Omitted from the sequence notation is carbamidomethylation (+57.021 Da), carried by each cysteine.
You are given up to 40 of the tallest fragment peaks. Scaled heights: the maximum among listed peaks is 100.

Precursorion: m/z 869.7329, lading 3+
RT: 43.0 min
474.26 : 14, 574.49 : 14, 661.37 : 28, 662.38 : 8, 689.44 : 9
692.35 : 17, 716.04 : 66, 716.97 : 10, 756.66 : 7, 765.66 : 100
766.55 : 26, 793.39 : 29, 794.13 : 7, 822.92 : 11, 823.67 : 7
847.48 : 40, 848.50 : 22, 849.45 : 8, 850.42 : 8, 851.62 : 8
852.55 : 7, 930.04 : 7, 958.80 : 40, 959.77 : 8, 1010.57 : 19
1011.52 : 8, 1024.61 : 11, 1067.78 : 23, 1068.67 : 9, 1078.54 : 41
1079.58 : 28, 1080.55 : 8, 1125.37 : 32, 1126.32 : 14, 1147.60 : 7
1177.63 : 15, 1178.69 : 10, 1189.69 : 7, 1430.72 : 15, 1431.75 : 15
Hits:
#1 TEKDSMGTIDVPADHYWGAQTER - very high, 99%
Modified residues: none
Molecular formula: C111H167N31O40S
Protein match: Fumarate hydratase class II (fumC, U1FE75)
Position in protein: 6-28
Taxon: Cutibacterium granulosum
Observed mass: 2606.177 Da
Annotated peaks:
474.26 → b4
574.49 → y9++
661.37 → y6
662.38 → y6 M+1
692.35 → b6
716.04 → y12++
756.66 → y13-H2O++
765.66 → y13++
793.39 → y21+++
822.92 → y14++
847.48 → y7
848.50 → y7 M+1
930.04 → y16++
958.80 → y17++
1010.57 → y8
1011.52 → y8 M+1
1067.78 → y19++
1078.54 → b10
1079.58 → b10 M+1
1125.37 → y20++
1147.60 → y9
1177.63 → b11
1178.69 → b11 M+1
1430.72 → y12
1431.75 → y12 M+1

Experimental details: Material from Cutibacterium granulosum DSM 20700 was analysed. Proteins were cut into peptides with trypsin. Spectra were recorded on Orbitrap Fusion Lumos using CID fragmentation. Fragments were measured at unit resolution, so match them within 0.5 m/z.